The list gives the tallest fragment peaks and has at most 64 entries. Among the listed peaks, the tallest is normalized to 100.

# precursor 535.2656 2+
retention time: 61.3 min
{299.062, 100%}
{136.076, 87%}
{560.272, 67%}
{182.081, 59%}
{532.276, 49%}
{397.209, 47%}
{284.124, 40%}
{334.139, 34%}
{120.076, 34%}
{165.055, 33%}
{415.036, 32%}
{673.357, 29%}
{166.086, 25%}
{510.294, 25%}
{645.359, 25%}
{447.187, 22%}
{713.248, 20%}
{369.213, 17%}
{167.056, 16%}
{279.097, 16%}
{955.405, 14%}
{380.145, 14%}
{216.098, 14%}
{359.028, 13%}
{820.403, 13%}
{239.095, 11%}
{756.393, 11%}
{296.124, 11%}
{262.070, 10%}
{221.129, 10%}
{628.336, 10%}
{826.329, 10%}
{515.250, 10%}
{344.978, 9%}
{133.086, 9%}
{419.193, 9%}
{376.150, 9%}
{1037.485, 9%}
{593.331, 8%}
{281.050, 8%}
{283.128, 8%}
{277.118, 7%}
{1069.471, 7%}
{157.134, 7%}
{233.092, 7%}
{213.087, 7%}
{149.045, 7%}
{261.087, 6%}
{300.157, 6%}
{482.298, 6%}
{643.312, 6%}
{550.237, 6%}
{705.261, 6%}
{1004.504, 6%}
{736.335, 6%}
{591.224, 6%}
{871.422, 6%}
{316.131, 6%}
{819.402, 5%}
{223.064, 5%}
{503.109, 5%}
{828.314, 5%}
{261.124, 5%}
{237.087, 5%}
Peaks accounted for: 182.08 = y1, 296.12 = y2, 261.12 = b2, 376.15 = b3, 447.19 = b4, 560.27 = b5, 673.36 = b6, 279.10 = y2-NH3, 380.15 = y3-NH3, 756.39 = b7-H2O, 871.42 = b8-NH3, 419.19 = a4, 532.28 = a5, 645.36 = a6, 284.12 = internal PDA, 300.16 = internal DAL, 397.21 = internal PDAL, 510.29 = internal PDALI, 136.08 = immonium Y
Sequences that fit:
  YPDALITNY [0.99]
PTMs: none
Elemental formula: C50H72N10O16
Intensity explained: 47%
Cleavages seen: 7 of 8
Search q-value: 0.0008
From protein: Mitochondrial inner membrane protein Mpv17 (MPV17, P39210)
Protein's organism: Homo sapiens
Order taken from the database: Y1-P2

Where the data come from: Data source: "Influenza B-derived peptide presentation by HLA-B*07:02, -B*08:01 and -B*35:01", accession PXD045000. The sample was obtained from Homo sapiens. Recorded for this sample: strain: C1R.B*35:01; material: B-lymphoblastoid cells; genotype: transfected with HLA-B*35:01; treatment: uninfected; extract: HLA class I peptides immunopurified with W6/32 antibody; fraction: pool 1. The experiment did not involve protease digestion of the sample. Analysis was carried out on Q Exactive.